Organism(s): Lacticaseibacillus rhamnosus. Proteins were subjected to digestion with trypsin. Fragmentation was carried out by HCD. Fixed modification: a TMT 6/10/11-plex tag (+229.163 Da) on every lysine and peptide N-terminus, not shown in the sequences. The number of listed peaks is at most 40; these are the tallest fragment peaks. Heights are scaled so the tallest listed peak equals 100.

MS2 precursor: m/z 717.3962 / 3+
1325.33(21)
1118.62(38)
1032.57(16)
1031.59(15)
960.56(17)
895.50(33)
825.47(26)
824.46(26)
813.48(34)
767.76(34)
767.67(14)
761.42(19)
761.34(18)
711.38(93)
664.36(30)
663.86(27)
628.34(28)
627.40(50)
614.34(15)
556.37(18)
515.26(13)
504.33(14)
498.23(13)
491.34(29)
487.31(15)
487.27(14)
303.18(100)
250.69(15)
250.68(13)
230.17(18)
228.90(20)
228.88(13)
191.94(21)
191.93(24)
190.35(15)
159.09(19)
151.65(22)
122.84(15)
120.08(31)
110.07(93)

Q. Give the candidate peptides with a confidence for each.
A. QVVAWFASHALPVPDQR (99%)

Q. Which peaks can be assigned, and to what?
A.
303.18	y2
110.07	H immonium
711.38	y6
627.40	b4
1118.62	b8
813.48	b5
895.50	y8
120.08	F immonium
664.36	b10^2 M+1
628.34	b9^2
663.86	b10^2
825.47	y7 M+1
824.46	y7
159.09	W immonium
230.17	cleaved tag
556.37	b3
960.56	b6
1032.57	y9
1031.59	b7
498.23	y4-NH3
515.26	y4